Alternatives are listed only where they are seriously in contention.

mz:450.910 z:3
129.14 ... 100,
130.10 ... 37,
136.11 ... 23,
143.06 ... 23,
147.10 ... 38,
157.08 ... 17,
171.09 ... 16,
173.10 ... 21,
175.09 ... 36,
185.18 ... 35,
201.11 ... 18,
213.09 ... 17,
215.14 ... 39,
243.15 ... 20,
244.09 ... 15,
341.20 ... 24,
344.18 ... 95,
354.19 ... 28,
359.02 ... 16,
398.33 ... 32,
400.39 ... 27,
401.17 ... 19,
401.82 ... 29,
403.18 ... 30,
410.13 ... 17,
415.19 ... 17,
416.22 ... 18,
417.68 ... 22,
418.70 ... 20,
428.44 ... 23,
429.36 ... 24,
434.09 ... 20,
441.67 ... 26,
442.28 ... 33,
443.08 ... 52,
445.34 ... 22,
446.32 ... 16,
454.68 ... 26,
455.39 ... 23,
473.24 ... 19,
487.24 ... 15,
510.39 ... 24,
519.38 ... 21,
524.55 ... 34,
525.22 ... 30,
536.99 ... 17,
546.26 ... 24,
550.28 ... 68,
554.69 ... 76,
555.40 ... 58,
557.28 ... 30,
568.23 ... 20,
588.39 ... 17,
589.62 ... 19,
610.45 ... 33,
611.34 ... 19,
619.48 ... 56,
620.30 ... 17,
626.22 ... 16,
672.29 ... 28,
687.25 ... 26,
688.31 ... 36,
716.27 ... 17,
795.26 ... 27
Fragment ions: {"y1 +R": 175.09, "y3 +KP": 400.39, "y6 +SNH[+57.0215]": 795.26, "y6(2+)": 398.33, "y7(2+) +I": 454.68, "y8(2+) +E": 519.38, "y9(2+) +A": 554.69, "y10(2+) +E": 619.48, "b2 +LE": 243.15, "b4 +AE": 443.08, "y1-H2O": 157.08, "a2": 215.14}
Best candidate: LEAEISNH[+57.0215]KPR - 0.65

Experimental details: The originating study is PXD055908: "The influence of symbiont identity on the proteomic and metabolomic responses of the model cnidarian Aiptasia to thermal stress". The specimen is from Exaiptasia diaphana. The sample: material: host tissue fraction (symbionts removed). Proteins were cut into peptides with trypsin. Run on Orbitrap Fusion Lumos, fragmented with HCD. Fragment masses are of low resolution, good to about 0.5 m/z.